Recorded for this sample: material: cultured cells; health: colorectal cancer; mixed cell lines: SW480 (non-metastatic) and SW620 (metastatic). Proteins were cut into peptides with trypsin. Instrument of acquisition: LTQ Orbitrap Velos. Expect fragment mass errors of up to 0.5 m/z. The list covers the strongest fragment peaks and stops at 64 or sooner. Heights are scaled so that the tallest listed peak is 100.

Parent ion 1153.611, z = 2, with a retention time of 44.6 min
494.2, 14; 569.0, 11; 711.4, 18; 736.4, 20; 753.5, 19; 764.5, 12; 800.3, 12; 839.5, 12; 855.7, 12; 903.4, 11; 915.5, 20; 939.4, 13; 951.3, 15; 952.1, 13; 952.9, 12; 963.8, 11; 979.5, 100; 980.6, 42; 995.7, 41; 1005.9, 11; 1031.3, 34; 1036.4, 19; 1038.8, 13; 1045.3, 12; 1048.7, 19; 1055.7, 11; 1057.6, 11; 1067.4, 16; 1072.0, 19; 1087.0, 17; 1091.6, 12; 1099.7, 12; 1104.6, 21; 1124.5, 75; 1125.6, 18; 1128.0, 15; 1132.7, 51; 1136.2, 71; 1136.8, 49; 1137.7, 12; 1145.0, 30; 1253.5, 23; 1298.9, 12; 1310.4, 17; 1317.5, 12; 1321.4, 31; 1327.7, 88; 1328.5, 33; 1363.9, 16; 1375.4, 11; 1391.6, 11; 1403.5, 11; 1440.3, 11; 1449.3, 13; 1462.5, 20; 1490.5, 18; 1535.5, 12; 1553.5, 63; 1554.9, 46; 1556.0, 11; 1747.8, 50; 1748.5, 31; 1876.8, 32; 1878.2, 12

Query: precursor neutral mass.
Taking the proton mass 1.00728 off the m/z and then multiplying by 2 gives 2305.207 Da.

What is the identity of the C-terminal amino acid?
R = arginine.

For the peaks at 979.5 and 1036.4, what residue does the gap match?
Gap: 56.9 | Match: glycine (G) | Residue mass: 57.0

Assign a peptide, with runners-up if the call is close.
* FAGAHLRPEGQNLVQEELAAR (confidence 0.99)

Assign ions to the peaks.
| m/z | ion |
|---|---|
| 736.4 | b7-NH3 |
| 753.5 | b7 |
| 855.7 | y15++ |
| 915.5 | y8 |
| 979.5 | b9 |
| 980.6 | b9 isotope |
| 995.7 | b18++ |
| 1031.3 | b19++ |
| 1036.4 | b10 |
| 1145.0 | precursor-H2O++ |
| 1327.7 | y12 |
| 1391.6 | b13 |
| 1553.5 | y14 |
| 1747.8 | b16 |
| 1876.8 | b17 |

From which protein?
tRNA-dihydrouridine(47) synthase [NAD(P)(+)]-like (DUS3L, Q96G46), residues 179 to 199.